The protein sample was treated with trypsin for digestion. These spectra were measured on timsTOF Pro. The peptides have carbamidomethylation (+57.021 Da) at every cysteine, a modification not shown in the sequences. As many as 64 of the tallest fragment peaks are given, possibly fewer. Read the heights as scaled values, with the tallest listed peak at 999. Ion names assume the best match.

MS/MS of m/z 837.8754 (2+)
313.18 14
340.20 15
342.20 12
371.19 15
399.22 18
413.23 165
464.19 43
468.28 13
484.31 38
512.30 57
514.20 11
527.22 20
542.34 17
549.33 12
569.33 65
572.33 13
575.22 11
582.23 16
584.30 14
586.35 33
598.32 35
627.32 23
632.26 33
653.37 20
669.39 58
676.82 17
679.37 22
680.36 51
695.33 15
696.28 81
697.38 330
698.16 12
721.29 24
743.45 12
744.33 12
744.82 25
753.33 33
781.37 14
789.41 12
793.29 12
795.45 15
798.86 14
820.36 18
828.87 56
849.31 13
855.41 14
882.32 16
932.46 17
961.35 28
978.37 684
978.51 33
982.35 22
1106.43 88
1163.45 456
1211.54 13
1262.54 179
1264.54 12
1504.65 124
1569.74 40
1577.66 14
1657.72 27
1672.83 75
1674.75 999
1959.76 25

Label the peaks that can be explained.
mz,ion
1674.75,prec
978.37,y7
1163.45,y9
697.38,b7
1262.54,y10
413.23,b4
1504.65,y12
1106.43,y8
696.28,y11 2+
569.33,b6
669.39,a7
512.30,b5
828.87,prec-H2O 2+
680.36,b7-NH3
464.19,y3
484.31,a5
961.35,y7-NH3
721.29,y5
679.37,b7-H2O
399.22,internal LEVG
582.23,y9 2+
1211.54,b11
744.33,y12-NH3 2+
575.22,y4-NH3

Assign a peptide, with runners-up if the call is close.
VALEVGQPCEQCER
Posterior probability: 0.99